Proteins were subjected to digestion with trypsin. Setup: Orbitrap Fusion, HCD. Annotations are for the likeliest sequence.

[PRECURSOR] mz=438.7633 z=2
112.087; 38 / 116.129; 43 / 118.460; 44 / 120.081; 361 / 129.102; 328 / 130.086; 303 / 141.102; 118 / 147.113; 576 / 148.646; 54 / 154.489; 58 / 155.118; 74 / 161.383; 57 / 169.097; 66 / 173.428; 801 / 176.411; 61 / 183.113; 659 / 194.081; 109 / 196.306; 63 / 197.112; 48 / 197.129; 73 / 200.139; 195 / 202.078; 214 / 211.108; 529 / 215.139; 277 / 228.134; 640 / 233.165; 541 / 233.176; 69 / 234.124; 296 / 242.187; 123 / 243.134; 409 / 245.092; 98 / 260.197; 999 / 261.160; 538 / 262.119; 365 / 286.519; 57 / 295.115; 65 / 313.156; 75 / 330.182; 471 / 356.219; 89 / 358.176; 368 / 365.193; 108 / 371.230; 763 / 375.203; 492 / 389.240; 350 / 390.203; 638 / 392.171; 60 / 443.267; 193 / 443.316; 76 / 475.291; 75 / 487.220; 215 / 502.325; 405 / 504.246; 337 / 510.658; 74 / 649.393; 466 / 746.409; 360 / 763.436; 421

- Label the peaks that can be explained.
  147.113 y1 | 260.197 y2 | 389.240 y3 | 502.325 y4 | 649.393 y5 | 763.436 y6 | 228.134 b2 | 375.203 b3 | 129.102 y1-18 | 130.086 y1-17 | 242.187 y2-18 | 371.230 y3-18 | 746.409 y6-17 | 211.108 b2-17 | 358.176 b3-17 | 200.139 a2 | 215.139 IE-28 internal | 233.165 FI-28 internal | 234.124 NF-28 internal | 243.134 IE internal | 261.160 FI internal | 262.119 NF internal | 356.219 IEI internal | 390.203 FIE internal | 504.246 NFIE internal | 120.081 F immonium

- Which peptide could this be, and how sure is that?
  LNFIEIK - secure

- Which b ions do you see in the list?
  b2 and b3.

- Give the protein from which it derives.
  Myosin binding protein Ca isoform X1 (mybpc2a, A0ABM3EJJ7, Salmo salar), residues 534 to 540; it is shared, with other genes numbering 1.

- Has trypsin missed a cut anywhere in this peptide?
  None.

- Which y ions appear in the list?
  y1, y2, y3, y4, y5 and y6.